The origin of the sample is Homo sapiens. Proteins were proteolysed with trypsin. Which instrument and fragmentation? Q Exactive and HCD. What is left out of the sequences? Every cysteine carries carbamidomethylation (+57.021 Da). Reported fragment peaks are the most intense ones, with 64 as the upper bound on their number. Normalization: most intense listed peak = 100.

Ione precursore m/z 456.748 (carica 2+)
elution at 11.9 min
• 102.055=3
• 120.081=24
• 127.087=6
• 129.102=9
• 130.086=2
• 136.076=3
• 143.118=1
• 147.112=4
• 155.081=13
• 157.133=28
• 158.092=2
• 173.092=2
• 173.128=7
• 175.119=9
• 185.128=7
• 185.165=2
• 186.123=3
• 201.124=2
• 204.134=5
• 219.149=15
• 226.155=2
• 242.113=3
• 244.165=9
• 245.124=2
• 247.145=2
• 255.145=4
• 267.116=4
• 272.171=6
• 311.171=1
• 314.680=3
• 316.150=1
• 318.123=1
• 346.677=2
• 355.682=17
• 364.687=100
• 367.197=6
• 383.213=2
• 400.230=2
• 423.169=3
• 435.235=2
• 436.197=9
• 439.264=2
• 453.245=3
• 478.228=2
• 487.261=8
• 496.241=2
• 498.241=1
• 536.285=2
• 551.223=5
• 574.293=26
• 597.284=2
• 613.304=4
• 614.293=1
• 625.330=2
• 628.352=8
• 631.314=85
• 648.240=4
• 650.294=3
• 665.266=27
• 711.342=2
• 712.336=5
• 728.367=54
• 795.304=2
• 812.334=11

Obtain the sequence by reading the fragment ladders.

The precursor ion at m/z 456.748 carries charge 2+, so its neutral mass is 911.481 Da.

Series: y; read from: C-terminus; start: water plus a proton (19.018):
y1 175.119: +156.101 = R
y2 272.171: +97.052 = P
y3 400.230: +128.059 = Q
y4 487.261: +87.031 = S
y5 574.293: +87.032 = S
y6 631.314: +57.021 = G
y7 728.367: +97.053 = P
Intact peptide (MH+) less the final y ion: 184.12 = a gap that fits A + L/I (order open)

That gives {184.12}PGSSQPR; these steps do not settle the rest.

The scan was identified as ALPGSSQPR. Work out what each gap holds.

Gap 184.12 -> AL (184.121)
Calculated mass 911.482 Da; observed 911.481 Da.

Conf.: 0.99
Peak identities: y7++ 364.69, y6 631.31, y7 728.37, a2 157.13, y5 574.29, y7-H2O++ 355.68, int. PG 155.08, y1 175.12, y4 487.26, b2 185.13, y2 272.17, int. PG-CO 127.09, y2-NH3 255.15, y6-H2O 613.30, int. PGS 242.11, y1-NH3 158.09, y3 400.23, y7-NH3 711.34, y6-NH3 614.29